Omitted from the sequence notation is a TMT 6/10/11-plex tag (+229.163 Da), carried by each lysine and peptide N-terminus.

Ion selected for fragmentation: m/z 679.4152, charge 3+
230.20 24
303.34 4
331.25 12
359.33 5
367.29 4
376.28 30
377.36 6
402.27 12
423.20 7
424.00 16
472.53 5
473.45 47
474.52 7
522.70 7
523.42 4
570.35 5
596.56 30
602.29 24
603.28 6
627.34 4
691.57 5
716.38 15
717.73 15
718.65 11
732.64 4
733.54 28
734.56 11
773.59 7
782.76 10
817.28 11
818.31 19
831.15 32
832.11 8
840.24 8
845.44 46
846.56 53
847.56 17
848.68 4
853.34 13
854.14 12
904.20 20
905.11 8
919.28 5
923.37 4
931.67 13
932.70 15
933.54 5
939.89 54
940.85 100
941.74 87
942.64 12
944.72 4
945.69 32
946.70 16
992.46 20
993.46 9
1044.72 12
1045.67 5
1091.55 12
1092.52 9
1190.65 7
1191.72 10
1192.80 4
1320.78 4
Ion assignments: [(303.34, "a1"), (331.25, "b1"), (359.33, "y1-NH3"), (367.29, "y2 2+"), (376.28, "y1"), (377.36, "y1 isotope"), (402.27, "b2"), (423.20, "b6 2+"), (424.00, "y3 2+"), (473.45, "y4 2+ or b3"), (596.56, "y6 2+"), (602.29, "b4"), (603.28, "b4 isotope"), (716.38, "b5"), (733.54, "y2"), (734.56, "y2 isotope"), (773.59, "y9-H2O 2+"), (782.76, "y9 2+"), (818.31, "y10 2+"), (831.15, "b11 2+"), (845.44, "b6"), (846.56, "y3"), (847.56, "y3 isotope"), (853.34, "y11 2+"), (945.69, "y4"), (946.70, "y4 isotope"), (992.46, "b7"), (993.46, "b7 isotope"), (1044.72, "y5"), (1045.67, "y5 isotope"), (1091.55, "b8"), (1092.52, "b8 isotope"), (1190.65, "b9"), (1191.72, "y6"), (1192.80, "y6 isotope"), (1320.78, "y7")]
Match: TAAENEFVVLKK (0.98)
Chemical formula: C85[13C]12H161N18[15N]3O25; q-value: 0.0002; Observed mass: 2035.224 Da

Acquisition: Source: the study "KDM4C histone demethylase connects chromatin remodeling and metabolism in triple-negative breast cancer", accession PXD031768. Organism(s): Homo sapiens. Sample details: extract: KDM4C chromatin immunoprecipitation (RIME). The protease used was trypsin. For these measurements the instrument was LTQ Orbitrap Velos and fragmentation was done by CID. Fragment m/z values are accurate only to about 0.5.